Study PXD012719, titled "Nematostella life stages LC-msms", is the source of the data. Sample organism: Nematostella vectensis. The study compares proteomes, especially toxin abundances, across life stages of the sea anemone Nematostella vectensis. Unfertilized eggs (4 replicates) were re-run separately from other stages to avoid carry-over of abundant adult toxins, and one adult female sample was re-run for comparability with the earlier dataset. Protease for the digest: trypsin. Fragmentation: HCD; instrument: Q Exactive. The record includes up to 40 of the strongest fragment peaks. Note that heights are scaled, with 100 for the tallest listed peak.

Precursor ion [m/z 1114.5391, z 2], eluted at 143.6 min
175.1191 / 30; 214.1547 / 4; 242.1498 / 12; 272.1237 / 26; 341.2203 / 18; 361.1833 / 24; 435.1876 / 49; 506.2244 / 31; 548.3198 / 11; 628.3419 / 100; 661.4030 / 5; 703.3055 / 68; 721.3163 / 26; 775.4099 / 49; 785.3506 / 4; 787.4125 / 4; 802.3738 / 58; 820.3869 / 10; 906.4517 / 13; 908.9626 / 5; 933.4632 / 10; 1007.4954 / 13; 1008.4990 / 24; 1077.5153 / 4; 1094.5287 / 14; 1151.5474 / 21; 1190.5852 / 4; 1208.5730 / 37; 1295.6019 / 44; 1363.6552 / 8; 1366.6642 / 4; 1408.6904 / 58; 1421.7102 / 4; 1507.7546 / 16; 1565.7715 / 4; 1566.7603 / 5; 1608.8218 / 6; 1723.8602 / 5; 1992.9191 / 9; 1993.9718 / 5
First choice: (carb)-DLYANTVLSGGSTMFPGIADR (confidence 85%)
PTMs: carbamylation on the N-terminus | Monoisotopic mass: 2227.0579 Da | Mass error: +2.6 ppm | Backbone bonds with an ion: 15 of 20 | From protein: Actin (NEMVEDRAFT_v1g169611, A7SEB1) | Taxon: Nematostella vectensis | Precursor neutral mass: 2227.064 Da
Fragment annotation:
175.12: y1
361.18: y3
628.34: y6
775.41: y7
906.45: y8
1007.50: y9
1094.53: y10
1151.55: y11
1208.57: y12
1295.60: y13
1408.69: y14
1507.75: y15
272.12: b2
435.19: b3
506.22: b4
721.32: b6
820.39: b7
933.46: b8
1077.52: b10
703.31: b6-18
802.37: b7-18
242.15: GIA internal